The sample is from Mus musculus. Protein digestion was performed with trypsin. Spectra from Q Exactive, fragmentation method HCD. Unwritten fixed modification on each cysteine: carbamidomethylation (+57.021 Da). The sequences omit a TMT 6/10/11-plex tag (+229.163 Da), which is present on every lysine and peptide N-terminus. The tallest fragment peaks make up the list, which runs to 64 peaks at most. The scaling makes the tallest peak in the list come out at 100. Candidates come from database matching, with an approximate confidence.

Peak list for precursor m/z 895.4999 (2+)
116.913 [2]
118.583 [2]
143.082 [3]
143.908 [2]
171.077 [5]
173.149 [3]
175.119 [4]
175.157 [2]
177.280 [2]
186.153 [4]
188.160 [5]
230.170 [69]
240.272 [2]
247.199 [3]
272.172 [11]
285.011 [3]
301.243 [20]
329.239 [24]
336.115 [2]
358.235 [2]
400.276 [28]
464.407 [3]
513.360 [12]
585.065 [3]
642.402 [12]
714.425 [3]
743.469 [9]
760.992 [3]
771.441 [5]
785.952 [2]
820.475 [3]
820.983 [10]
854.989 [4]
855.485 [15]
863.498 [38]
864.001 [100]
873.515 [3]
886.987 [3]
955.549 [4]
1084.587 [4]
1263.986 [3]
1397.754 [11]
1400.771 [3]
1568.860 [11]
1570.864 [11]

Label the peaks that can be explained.
175.119 -> y1 +R, 272.172 -> y2 +P, 743.469 -> y4 +NK, 329.239 -> b1 +V, 400.276 -> b2 +A, 513.360 -> b3 +L, 642.402 -> b4 +E, 771.441 -> b5 +E, 855.485 -> y5-NH3, 955.549 -> y6-CH4SO, 1397.754 -> y10-CH4SO, 301.243 -> a1, 863.498 -> precursor-CH4SO++, 886.987 -> precursor-NH3++, 230.170 -> intact tag

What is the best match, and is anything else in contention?
VALEEM[Oxidation]ENKPR (99%)

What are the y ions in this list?
y1, y2 and y4.

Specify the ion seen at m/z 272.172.
m/z: 272.172 | Ion: y2 | Description: the last 2 residues (PR), charge 1+